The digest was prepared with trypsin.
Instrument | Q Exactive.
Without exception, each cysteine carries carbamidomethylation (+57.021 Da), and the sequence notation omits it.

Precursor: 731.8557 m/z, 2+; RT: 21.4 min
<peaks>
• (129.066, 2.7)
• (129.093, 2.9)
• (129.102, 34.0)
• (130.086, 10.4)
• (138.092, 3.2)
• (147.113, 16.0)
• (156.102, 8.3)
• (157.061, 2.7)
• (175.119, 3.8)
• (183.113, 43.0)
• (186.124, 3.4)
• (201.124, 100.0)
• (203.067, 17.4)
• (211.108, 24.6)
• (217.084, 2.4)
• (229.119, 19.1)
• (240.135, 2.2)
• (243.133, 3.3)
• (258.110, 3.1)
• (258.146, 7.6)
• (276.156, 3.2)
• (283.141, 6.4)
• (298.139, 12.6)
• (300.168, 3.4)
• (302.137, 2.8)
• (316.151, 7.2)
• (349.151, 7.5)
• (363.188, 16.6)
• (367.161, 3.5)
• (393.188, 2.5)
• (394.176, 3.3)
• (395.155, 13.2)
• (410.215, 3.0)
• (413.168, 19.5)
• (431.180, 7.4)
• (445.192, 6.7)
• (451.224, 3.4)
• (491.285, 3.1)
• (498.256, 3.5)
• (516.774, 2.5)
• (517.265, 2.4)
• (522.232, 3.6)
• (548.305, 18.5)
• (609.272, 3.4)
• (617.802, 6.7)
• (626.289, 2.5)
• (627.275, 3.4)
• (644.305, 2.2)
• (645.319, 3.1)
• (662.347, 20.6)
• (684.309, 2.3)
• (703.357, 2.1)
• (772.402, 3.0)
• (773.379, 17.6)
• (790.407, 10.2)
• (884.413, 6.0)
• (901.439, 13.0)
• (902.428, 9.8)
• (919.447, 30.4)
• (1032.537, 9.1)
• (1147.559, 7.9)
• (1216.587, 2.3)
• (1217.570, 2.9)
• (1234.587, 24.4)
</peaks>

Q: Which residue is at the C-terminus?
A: Lysine [K].

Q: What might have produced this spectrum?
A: EVSDIEQNGKSEK
Certainty: secure, 99%

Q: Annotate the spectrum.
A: 129.102 y1-H2O | 130.086 y1-NH3 | 147.113 y1 | 186.124 int. GK | 201.124 a2 | 203.067 int. SD | 211.108 b2-H2O | 217.084 int. SE | 229.119 b2 | 243.133 int. IE | 258.110 int. EQ | 258.146 y2-H2O | 276.156 y2 | 298.139 b3-H2O | 300.168 int. NGK | 302.137 int. VSD | 316.151 b3 | 363.188 y3 | 413.168 b4-H2O | 431.180 b4 | 445.192 int. SDIE | 451.224 y8-H2O++ | 491.285 y4 | 516.774 y9++ | 548.305 y5 | 617.802 y11++ | 645.319 y6-NH3 | 662.347 y6 | 772.402 y7-H2O | 773.379 y7-NH3 | 790.407 y7 | 901.439 y8-H2O | 902.428 y8-NH3 | 919.447 y8 | 1032.537 y9 | 1147.559 y10 | 1216.587 y11-H2O | 1217.570 y11-NH3 | 1234.587 y11

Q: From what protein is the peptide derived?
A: M23/M37 peptidase domain protein (TDE_2189, Q73KM8), residues 26 to 38.

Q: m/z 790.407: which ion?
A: The identity of the m/z 790.407 peak is y7: the last 7 residues (QNGKSEK), charge 1+.

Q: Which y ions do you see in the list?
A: y1, y2, y3, y4, y5, y6, y7, y8, y9, y10 and y11.